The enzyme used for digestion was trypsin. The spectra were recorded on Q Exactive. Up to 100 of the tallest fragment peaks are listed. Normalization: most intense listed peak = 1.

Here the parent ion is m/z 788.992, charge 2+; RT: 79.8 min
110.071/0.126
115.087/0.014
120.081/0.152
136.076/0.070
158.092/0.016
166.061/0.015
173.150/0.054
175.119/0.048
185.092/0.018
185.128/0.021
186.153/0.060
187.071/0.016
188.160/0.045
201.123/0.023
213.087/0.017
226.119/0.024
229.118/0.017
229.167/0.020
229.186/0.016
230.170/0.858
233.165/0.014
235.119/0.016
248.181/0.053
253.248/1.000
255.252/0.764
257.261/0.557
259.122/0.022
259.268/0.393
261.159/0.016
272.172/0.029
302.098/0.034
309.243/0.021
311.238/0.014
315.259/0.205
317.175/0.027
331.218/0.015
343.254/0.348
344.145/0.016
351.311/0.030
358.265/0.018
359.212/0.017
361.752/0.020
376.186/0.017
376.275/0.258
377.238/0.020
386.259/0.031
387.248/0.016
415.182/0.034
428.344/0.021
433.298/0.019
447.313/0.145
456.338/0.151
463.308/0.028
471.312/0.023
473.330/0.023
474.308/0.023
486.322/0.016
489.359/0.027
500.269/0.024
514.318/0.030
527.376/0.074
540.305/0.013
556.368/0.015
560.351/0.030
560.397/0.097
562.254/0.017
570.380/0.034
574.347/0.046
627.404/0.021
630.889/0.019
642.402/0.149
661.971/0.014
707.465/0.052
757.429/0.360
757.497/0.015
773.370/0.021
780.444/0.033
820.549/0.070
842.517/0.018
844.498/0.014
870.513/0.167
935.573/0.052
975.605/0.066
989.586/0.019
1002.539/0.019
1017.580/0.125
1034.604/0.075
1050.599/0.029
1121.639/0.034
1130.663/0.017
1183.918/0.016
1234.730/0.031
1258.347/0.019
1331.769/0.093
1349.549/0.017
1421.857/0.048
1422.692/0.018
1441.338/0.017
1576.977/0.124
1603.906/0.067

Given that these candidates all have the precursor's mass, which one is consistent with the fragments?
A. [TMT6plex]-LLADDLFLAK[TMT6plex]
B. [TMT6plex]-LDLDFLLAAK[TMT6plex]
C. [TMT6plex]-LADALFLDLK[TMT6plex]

[TMT6plex]-LLADDLFLAK[TMT6plex], listed as A.

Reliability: secure, 99%
Assigned peaks: 120.081 = F immonium; 230.170 = intact tag; 302.098 = internal ADD; 315.259 = a1; 343.254 = b1; 344.145 = internal DDL; 358.265 = y1-18; 376.186 = internal DLF; 376.275 = y1; 415.182 = internal LADD; 428.344 = a2; 447.313 = y2; 456.338 = b2; 527.376 = b3; 560.397 = y3; 642.402 = b4; 707.465 = y4; 757.429 = b5; 820.549 = y5; 842.517 = a6; 870.513 = b6; 935.573 = y6; 989.586 = a7; 1017.580 = b7; 1050.599 = y7; 1121.639 = y8; 1130.663 = b8; 1234.730 = y9; 1576.977 = parent